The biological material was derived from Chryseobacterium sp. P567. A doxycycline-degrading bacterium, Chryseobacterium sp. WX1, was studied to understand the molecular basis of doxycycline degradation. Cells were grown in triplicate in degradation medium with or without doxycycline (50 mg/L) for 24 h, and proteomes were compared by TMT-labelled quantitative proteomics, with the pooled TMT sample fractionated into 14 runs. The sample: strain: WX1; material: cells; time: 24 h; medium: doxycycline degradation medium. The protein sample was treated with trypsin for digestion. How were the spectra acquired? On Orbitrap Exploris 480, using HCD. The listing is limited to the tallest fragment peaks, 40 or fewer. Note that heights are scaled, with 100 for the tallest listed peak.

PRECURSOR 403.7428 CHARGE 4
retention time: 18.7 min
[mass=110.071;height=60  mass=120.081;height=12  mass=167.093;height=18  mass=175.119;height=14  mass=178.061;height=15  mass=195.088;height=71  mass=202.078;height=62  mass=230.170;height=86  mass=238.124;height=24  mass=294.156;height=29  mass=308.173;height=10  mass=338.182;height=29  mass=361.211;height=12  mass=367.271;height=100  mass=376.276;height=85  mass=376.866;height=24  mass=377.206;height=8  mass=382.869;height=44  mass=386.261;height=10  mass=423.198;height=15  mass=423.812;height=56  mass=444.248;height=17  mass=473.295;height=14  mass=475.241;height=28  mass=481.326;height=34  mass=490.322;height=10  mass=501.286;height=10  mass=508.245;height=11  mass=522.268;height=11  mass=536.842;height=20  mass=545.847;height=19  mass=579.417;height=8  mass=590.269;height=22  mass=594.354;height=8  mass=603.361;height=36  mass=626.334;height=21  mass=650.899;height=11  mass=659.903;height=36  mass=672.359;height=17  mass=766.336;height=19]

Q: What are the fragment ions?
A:
376.28: y(1)+ +K(+229.16)
367.27: y(2)++ +K(+229.16)
423.81: y(3)++ +L
481.33: y(4)++ +D
545.85: y(5)++ +E
603.36: y(6)++ +D
659.90: y(7)++ +I
294.16: b(3)+ +VGH
522.27: b(5)+ +ID
766.34: b(7)+ +ED
536.84: y(5)-H2O++
594.35: y(6)-H2O++
650.90: y(7)-H2O++
167.09: GH-CO internal
195.09: GH internal
308.17: GHI internal
423.20: GHID internal
110.07: H immonium
230.17: cleaved tag

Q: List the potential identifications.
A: VGHIDEDLK(+229.16)K(+229.16) 0.99

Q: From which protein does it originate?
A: 4-hydroxyphenylpyruvate dioxygenase (AOB46_15950, A0A0N0ZX11, Chryseobacterium indologenes), residues 302 to 311 (shared; other genes: 3).

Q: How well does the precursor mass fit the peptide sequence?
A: Since the calculated m/z is 403.7422, the error works out to +1.5 ppm.

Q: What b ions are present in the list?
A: b3, b5 and b7.

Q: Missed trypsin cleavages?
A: Count: 1. Location: after K9.